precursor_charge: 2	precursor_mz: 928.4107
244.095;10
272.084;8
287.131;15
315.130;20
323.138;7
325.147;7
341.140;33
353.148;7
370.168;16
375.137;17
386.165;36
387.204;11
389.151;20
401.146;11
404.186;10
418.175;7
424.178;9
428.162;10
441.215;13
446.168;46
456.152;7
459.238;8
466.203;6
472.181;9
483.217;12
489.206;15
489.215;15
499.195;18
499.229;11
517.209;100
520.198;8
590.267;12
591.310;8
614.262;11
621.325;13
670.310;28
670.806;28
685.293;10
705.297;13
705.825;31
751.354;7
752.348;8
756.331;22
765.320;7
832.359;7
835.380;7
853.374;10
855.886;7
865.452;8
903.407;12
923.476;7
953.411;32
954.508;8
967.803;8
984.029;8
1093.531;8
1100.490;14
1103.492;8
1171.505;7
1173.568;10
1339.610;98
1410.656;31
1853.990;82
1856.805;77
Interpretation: ADGAMAPAAFTFDWGDGR - very high
Precursor mass error: +3.9 ppm
Matched intensity: 52%
Bonds covered: 12 of 17
Species: Caulobacter vibrioides
Measured neutral mass: 1854.807 Da
Order taken from the database: A1-D2, T11-F12, G15-R18
Fragment ions:
244.095;10 [b3]
272.084;8 [unassigned]
287.131;15 [unassigned]
315.130;20 [b4]
323.138;7 [unassigned]
325.147;7 [unassigned]
341.140;33 [unassigned]
353.148;7 [unassigned]
370.168;16 [unassigned]
375.137;17 [unassigned]
386.165;36 [unassigned]
387.204;11 [internal PAAF]
389.151;20 [unassigned]
401.146;11 [unassigned]
404.186;10 [y4]
418.175;7 [a5]
424.178;9 [unassigned]
428.162;10 [b5-18]
441.215;13 [unassigned]
446.168;46 [b5]
456.152;7 [unassigned]
459.238;8 [unassigned]
466.203;6 [unassigned]
472.181;9 [unassigned]
483.217;12 [unassigned]
489.206;15 [unassigned]
489.215;15 [a6]
499.195;18 [b6-18]
499.229;11 [unassigned]
517.209;100 [b6]
520.198;8 [unassigned]
590.267;12 [y5]
591.310;8 [unassigned]
614.262;11 [b7]
621.325;13 [unassigned]
670.310;28 [y12^2]
670.806;28 [y12^2 13C]
685.293;10 [b8]
705.297;13 [y6]
705.825;31 [y13^2]
751.354;7 [unassigned]
752.348;8 [unassigned]
756.331;22 [b9]
765.320;7 [unassigned]
832.359;7 [unassigned]
835.380;7 [y16^2]
853.374;10 [unassigned]
855.886;7 [unassigned]
865.452;8 [unassigned]
903.407;12 [b10]
923.476;7 [unassigned]
953.411;32 [y8]
954.508;8 [unassigned]
967.803;8 [unassigned]
984.029;8 [unassigned]
1093.531;8 [unassigned]
1100.490;14 [y9]
1103.492;8 [unassigned]
1171.505;7 [y10]
1173.568;10 [unassigned]
1339.610;98 [y12]
1410.656;31 [y13]
1853.990;82 [unassigned]
1856.805;77 [unassigned]

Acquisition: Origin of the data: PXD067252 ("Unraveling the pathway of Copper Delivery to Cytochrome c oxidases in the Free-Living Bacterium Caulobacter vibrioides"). The biological material was derived from Caulobacter vibrioides NA1000. Sample conditions: strain: NA1000; material: whole cells. Cleaved with trypsin. The spectra were recorded on timsTOF Pro.